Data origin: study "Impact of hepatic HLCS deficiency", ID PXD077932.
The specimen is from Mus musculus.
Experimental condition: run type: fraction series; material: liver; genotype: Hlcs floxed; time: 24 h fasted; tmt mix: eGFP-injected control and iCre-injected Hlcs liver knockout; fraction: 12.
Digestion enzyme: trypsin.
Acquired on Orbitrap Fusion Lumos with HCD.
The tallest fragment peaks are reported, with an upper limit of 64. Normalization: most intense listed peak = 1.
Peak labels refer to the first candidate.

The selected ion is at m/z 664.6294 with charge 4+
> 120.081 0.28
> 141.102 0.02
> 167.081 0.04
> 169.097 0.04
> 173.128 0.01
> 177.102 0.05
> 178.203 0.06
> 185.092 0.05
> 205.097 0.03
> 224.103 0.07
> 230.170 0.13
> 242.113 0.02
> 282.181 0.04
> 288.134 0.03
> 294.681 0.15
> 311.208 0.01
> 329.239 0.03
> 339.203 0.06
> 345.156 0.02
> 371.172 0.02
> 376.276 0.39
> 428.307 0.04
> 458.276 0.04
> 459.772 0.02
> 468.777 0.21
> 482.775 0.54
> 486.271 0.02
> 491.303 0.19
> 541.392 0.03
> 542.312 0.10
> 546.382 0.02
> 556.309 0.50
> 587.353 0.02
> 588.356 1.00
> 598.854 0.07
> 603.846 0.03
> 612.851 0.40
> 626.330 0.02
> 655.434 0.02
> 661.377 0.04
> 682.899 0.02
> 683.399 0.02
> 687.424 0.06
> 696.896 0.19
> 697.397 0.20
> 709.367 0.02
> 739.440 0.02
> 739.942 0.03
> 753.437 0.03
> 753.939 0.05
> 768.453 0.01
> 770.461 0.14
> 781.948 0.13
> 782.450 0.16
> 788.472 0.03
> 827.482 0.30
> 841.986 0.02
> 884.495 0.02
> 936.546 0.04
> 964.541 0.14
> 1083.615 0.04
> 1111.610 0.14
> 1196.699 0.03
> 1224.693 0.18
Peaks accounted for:
* 120.081 = imm. F
* 141.102 = int. PA-CO
* 169.097 = int. PA
* 177.102 = int. GF-CO
* 205.097 = int. GF
* 230.170 = tag ion
* 282.181 = int. IPA
* 294.681 = y3^2+
* 329.239 = b1
* 339.203 = int. PALG
* 376.276 = y1
* 428.307 = b2
* 482.775 = b7^2+
* 486.271 = int. PALGF
* 491.303 = y2
* 541.392 = b3
* 556.309 = b8^2+
* 588.356 = y3
* 603.846 = b9-H2O^2+
* 612.851 = b9^2+
* 655.434 = b4
* 661.377 = b10^2+
* 687.424 = y4
* 696.896 = b11^2+
* 697.397 = b11^2+ isotope
* 753.437 = b12^2+
* 753.939 = b12^2+ isotope
* 770.461 = b5
* 781.948 = b13^2+
* 782.450 = b13^2+ isotope
* 788.472 = y5
* 827.482 = b6
* 936.546 = a7
* 964.541 = b7
* 1083.615 = a8
* 1111.610 = b8
* 1196.699 = a9
* 1224.693 = b9
Top candidate: (+229.16)-VVLNDGHFIPALGFGTTVPDK(+229.16)
How sure: 99%
PTMs: a TMT 6/10/11-plex tag on the N-terminus and a TMT 6/10/11-plex tag on K21; Formula: C118[13C]8H197N27[15N]2O33; Mass error: +1.8 ppm; Intensity explained: 86%; Backbone bonds with an ion: 18 of 20; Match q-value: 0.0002; From protein: 3-alpha-hydroxysteroid dehydrogenase type 1 (Akr1c14, Q91WT7); Residues the ladder does not order: F14-T16